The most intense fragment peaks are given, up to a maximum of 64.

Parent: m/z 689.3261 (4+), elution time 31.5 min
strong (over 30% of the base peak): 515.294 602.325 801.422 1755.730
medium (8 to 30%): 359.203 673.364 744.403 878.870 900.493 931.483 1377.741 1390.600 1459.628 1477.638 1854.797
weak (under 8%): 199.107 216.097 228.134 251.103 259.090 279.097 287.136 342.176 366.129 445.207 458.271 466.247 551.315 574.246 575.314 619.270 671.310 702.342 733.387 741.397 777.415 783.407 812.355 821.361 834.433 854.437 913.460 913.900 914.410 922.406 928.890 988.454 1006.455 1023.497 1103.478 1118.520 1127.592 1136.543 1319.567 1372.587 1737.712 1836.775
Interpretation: KSNDEKSQADSEASYDVVGAASGVPSR
Posterior probability: 99%
Error: +0.5 ppm; Bonds covered: 15 of 26; Protein: BSD domain-containing protein (SMACR_06329, A0A8S8ZWI4); Protein's organism: Sordaria macrospora; Observed mass: 2753.275 Da
Marked peaks: 199.107 is b2-17; 216.097 is internal SQ; 228.134 is internal VGA; 251.103 is internal SY; 279.097 is internal YD; 287.136 is internal SQA; 342.176 is y3-17; 359.203 is y3; 366.129 is internal SYD; 445.207 is b4; 458.271 is y4; 515.294 is y5; 574.246 is b5; 602.325 is y6; 673.364 is y7; 702.342 is b6; 744.403 is y8; 783.407 is y9-18; 801.422 is y9; 900.493 is y10; 1319.567 is b12; 1372.587 is b13-18; 1390.600 is b13; 1459.628 is b14-18; 1477.638 is b14; 1737.712 is b16-18; 1755.730 is b16; 1836.775 is b17-18; 1854.797 is b17
Apparently also in the isolation window: EETPEPKEPVPTSAAVTER/3 at m/z 689.68, with 259.090 is b2; 575.314 is y5; 733.387 is y7; 834.433 is y8; 931.483 is y9; 1136.543 is b10

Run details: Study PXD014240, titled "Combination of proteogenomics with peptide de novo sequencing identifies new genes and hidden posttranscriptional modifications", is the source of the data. The biological material was derived from Sordaria macrospora. Sample conditions: strain: R19027 (wild type); genotype: wild type; genome: PRJNA391581; material: mycelium; time: 7 days; medium: BMM liquid medium; method: trypsin digestion, pH 8. Proteolysis was carried out with trypsin.